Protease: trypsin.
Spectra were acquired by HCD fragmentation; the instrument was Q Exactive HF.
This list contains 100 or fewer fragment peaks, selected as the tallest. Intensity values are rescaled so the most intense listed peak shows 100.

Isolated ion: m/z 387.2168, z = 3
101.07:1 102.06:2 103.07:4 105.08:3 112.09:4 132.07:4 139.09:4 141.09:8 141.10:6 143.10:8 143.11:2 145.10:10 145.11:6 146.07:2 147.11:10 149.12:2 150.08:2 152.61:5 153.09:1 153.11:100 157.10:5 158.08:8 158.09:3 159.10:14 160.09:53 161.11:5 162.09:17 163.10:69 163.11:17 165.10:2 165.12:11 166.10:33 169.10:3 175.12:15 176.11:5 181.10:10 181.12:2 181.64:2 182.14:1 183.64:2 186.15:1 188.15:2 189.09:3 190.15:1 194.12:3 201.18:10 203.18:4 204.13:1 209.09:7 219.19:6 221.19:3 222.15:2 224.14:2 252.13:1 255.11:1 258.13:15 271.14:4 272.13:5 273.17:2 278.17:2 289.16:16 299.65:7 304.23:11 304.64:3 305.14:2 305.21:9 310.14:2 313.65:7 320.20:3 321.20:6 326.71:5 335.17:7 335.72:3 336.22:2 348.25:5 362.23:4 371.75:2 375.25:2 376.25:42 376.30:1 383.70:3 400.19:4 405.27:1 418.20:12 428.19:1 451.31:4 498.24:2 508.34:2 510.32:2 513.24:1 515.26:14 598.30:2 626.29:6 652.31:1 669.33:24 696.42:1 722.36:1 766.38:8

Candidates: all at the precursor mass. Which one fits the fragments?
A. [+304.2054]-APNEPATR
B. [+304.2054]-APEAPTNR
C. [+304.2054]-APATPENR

Pick C, [+304.2054]-APATPENR. Per candidate, the matched b and y ions number 2 for A, 3 for B and 6 for C.

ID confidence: 98%
Assignments: 102.06 (imm. E), 112.09 (imm. R-NH3), 158.09 (y1-NH3), 175.12 (y1), 258.13 (y4^2+), 272.13 (y2-NH3), 289.16 (y2), 299.65 (y5-H2O^2+), 335.17 (y6-H2O^2+), 348.25 (a1), 376.25 (b1), 383.70 (y7-H2O^2+), 400.19 (y3-H2O), 418.20 (y3), 498.24 (y4-NH3), 515.26 (y4), 598.30 (y5-H2O), 669.33 (y6-H2O), 766.38 (y7-H2O)